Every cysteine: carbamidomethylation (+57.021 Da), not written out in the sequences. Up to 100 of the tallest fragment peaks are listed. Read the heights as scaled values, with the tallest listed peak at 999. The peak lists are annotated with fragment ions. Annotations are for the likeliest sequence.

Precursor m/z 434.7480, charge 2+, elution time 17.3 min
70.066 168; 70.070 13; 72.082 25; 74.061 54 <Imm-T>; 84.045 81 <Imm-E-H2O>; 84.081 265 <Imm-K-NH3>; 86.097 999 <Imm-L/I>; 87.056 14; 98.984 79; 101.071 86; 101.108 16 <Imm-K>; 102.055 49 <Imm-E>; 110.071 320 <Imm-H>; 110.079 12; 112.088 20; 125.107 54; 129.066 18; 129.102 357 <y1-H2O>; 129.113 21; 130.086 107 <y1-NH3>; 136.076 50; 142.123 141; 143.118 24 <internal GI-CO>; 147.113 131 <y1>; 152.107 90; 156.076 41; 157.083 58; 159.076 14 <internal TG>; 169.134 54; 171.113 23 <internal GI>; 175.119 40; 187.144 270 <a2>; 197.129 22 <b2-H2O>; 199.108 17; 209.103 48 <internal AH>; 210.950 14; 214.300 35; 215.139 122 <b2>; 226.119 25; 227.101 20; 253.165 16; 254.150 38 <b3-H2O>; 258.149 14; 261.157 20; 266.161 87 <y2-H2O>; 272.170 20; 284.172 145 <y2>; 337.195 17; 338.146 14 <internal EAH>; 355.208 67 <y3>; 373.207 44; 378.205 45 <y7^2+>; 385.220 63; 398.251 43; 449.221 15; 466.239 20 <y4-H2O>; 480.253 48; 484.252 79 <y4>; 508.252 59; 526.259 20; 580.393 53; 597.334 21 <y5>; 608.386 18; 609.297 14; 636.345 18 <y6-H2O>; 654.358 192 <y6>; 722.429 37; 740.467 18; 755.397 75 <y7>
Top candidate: LTGIEAHK 99%
Mods: none | Elemental formula: C38H65N11O12 | Error: +0.0 ppm | Backbone bonds with an ion: 7 of 7 | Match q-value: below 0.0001 | Protein match: T-complex protein 1 subunit epsilon (DPMN_078867, A0A9D3YRZ6) | Order not fixed by the main ion series: none

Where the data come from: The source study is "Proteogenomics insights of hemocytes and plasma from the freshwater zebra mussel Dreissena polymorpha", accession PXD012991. Source species: Dreissena polymorpha. The enzyme used for digestion was trypsin. Acquired on Q Exactive.